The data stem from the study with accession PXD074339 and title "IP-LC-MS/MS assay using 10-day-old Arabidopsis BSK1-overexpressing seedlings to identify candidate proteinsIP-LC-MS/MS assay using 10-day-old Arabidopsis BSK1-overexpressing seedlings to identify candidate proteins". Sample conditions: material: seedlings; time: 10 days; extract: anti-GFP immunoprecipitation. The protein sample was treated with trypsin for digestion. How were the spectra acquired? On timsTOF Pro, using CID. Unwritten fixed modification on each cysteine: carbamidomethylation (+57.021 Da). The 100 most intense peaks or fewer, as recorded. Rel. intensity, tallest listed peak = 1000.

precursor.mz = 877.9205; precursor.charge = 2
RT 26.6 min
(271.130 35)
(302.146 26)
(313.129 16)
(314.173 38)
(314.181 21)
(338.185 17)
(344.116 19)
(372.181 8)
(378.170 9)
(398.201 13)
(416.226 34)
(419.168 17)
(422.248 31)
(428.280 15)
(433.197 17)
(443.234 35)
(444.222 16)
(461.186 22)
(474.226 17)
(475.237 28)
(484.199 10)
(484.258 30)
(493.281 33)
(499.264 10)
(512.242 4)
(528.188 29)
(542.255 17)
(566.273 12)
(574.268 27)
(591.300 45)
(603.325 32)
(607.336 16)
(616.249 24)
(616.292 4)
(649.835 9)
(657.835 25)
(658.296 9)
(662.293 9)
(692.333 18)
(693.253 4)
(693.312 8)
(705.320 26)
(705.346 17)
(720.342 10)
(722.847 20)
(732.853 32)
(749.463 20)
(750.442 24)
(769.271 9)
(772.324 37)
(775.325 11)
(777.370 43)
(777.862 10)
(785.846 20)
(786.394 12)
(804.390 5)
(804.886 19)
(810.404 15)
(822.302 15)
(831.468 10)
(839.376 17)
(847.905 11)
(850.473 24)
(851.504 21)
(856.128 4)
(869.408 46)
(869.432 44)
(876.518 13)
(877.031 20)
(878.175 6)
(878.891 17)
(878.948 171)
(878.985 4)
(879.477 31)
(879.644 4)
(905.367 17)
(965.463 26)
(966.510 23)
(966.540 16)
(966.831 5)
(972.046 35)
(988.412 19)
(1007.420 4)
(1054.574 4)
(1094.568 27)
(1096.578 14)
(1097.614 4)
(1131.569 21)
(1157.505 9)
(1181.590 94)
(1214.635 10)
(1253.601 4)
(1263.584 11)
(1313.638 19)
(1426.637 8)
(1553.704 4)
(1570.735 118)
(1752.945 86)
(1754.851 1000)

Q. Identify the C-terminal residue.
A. Lysine, K.

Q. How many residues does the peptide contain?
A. Residue count: 15.

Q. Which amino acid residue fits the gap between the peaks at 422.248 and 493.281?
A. Difference 71.033, in line with alanine (A) (residue mass 71.037).

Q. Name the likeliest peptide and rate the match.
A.
- AIEEMSEDTKQAFQK, firm

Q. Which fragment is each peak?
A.
314.173 → b3
422.248 → y3
493.281 → y4
574.268 → b5
591.300 → y10^2
658.296 → b12-H2O^2
772.324 → b7-H2O
785.846 → y13^2
804.886 → b14^2
850.473 → y7
869.408 → parent-NH3^2
905.367 → b8
988.412 → b9-H2O
1094.568 → y9
1181.590 → y10
1553.704 → y13-NH3
1570.735 → y13
1754.851 → parent

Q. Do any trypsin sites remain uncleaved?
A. 1 left uncut: after K10.

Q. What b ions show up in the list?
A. b3, b5, b8 and b14.